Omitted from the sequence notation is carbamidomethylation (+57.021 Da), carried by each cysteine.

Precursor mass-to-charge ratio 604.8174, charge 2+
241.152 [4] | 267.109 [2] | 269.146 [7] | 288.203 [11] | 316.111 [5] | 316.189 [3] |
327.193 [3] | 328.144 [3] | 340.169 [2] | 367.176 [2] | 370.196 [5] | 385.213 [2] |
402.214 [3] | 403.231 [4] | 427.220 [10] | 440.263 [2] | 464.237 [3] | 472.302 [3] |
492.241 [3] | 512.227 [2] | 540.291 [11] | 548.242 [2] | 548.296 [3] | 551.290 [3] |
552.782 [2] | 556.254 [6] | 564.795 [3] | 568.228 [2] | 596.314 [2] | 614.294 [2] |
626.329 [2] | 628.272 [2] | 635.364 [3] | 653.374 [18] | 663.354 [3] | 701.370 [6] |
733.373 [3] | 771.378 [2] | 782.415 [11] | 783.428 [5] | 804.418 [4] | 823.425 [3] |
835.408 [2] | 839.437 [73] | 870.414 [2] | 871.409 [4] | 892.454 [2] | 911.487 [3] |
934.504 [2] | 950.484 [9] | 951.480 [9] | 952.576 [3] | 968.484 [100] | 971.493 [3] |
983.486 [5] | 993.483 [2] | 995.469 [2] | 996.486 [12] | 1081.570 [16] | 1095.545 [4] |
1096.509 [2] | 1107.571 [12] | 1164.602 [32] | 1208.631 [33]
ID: (+26.02)-TLEGELHDLR
Posterior probability: 85%
Close rivals: none
Monoisotopic mass: 1207.6197 Da
Error: +0.5 ppm
Matched intensity: 60%
Bonds covered: 8 of 9
Source protein: Prelamin-A/C (LMNA, P02545)
Position in protein: 157-166
Residues whose order the peaks leave open: L9-R10
Identified fragments: b2 = 241.152, y2 = 288.203, y5^2+ = 327.193, b3 = 370.196, y3 = 403.231, b4 = 427.220, y4 = 540.291, b5 = 556.254, y5-H2O = 635.364, y5 = 653.374, y6 = 782.415, y7 = 839.437, y8 = 968.484, y9 = 1081.570, prec = 1208.631

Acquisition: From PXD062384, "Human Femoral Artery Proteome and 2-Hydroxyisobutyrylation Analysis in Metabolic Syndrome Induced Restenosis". The biological source of the sample is Homo sapiens. Peptides were produced with trypsin as the protease. The instrument used was timsTOF Pro. Fragments with a clear isotope pattern were recalculated as singly charged ions.